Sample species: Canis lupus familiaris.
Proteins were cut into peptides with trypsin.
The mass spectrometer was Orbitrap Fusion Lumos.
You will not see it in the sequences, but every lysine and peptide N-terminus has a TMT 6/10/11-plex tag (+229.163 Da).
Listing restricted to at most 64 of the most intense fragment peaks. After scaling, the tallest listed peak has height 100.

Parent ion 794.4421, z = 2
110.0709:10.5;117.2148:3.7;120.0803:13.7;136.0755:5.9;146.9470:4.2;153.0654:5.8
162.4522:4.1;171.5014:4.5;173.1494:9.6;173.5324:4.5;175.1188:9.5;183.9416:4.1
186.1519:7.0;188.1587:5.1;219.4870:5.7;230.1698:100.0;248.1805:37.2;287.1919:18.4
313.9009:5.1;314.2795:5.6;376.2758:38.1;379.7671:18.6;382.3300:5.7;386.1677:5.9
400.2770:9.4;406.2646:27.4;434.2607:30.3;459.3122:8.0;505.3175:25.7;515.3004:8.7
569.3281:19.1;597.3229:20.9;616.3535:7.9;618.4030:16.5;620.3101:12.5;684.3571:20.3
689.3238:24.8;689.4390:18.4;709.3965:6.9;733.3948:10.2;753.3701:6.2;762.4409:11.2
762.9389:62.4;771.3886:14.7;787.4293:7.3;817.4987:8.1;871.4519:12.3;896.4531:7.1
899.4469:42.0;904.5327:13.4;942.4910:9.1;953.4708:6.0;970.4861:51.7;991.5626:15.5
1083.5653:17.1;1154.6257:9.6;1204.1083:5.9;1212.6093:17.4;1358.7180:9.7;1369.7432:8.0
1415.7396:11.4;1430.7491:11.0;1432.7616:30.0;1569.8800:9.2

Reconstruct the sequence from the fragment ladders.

Converting the precursor at m/z 794.4421 (2+) to neutral mass gives 1586.870 Da.

From the C-terminus, the y series, with water plus one proton (19.018) as its origin:
y1 376.2758: +357.2580 = K(+229.16)
y2 505.3175: +129.0417 = E
y3 618.4030: +113.0855 = L/I
y4 689.4390: +71.0360 = A
y5 817.4987: +128.0597 = Q
y6 904.5327: +87.0340 = S
y7 991.5626: +87.0299 = S
y8 1154.6257: +163.0631 = Y
MH+ - last y ion: 433.25 = perhaps F + G, after taking off the terminal +229.16 (order unknown)

From a start of one proton (1.007), the b ions read from the N-terminal end:
b1 287.1919: +286.1846 = G with the terminal +229.16
b2 434.2607: +147.0688 = F
b3 597.3229: +163.0622 = Y
b4 684.3571: +87.0342 = S
b5 771.3886: +87.0315 = S
b6 899.4469: +128.0583 = Q
b7 970.4861: +71.0392 = A
b8 1083.5653: +113.0792 = L/I
b9 1212.6093: +129.0440 = E
Whole peptide (MH+, less water) minus the last b ion: 357.26 = K(+229.16)

The match is GFYSSQAIEK (calculated mass 1586.871 Da). The mass differences alone cannot distinguish L from I.

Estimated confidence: 99%
Ion assignments: y1 (376.2758), y2 (505.3175), y3 (618.4030), y4 (689.4390), y5 (817.4987), y6 (904.5327), y7 (991.5626), y8 (1154.6257), b1 (287.1919), b2 (434.2607), b3 (597.3229), b4 (684.3571), b5 (771.3886), b6 (899.4469), b7 (970.4861), b8 (1083.5653), b9 (1212.6093), b5-H2O (753.3701), a2 (406.2646), a3 (569.3281), a6 (871.4519), a7 (942.4910), imm F (120.0803), imm Y (136.0755), whole tag (230.1698)